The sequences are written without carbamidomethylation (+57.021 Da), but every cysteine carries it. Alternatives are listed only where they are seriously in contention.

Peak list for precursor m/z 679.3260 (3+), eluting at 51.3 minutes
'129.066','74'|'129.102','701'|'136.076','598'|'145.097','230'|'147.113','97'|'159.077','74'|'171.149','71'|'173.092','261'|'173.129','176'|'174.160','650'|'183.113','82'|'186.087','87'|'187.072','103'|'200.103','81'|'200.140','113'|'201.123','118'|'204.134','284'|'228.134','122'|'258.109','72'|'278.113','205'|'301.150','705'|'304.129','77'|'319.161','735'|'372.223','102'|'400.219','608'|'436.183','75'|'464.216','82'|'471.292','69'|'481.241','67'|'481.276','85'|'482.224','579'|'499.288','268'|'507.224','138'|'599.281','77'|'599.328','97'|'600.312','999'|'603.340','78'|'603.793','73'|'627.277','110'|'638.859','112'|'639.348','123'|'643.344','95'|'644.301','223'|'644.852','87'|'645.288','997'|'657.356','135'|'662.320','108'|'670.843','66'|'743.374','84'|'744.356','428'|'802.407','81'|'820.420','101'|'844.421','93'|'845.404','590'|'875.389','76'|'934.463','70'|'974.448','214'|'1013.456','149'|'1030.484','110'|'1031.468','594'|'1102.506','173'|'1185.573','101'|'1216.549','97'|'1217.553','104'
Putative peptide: TAQVVGTYNAGETVYYN(+0.98)GK (99%)
Mods: deamidation on N17; Elemental formula: C90H134N22O32; Monoisotopic mass: 2034.9535 Da; Precursor mass error: +1.3 ppm; Share of listed intensity explained: 75%; Cleavages seen: 16 of 18; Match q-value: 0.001; Precursor neutral mass: 2034.956 Da; Residues the ladder does not order: T1-A2, G6-T7
Identified fragments: y1 at 147.113 | y2 at 204.134 | y3 at 319.161 | y4 at 482.224 | y5 at 645.288 | y6 at 744.356 | y7 at 845.404 | y8 at 974.448 | y9 at 1031.468 | y10 at 1102.506 | y11 at 1216.549 | b2 at 173.092 | b3 at 301.150 | b4 at 400.219 | b5 at 499.288 | b7 at 657.356 | b8 at 820.420 | b9 at 934.463 | y1-H2O at 129.102 | y4-H2O at 464.216 | y9-H2O at 1013.456 | b5-H2O at 481.276 | b7-H2O at 639.348 | b8-H2O at 802.407 | a2 at 145.097 | a4 at 372.223 | a5 at 471.292 | internal AG at 129.066 | internal GT at 159.077 | internal TV-CO at 173.129 | internal TV-H2O at 183.113 | internal NA at 186.087 | internal GE at 187.072 | internal AQ at 200.103 | internal QV-CO at 200.140 | internal TV at 201.123 | internal QV at 228.134 | internal AGE at 258.109 | internal YN at 278.113 | internal GTYN at 436.183 | imm Y at 136.076 | y11 13C at 1217.553

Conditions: Sample conditions: organism: Lactiplantibacillus plantarum; strain: PCM 2675; material: extracellular vesicles; medium: MRS agar. Protease: trypsin. Recorded on Q Exactive HF.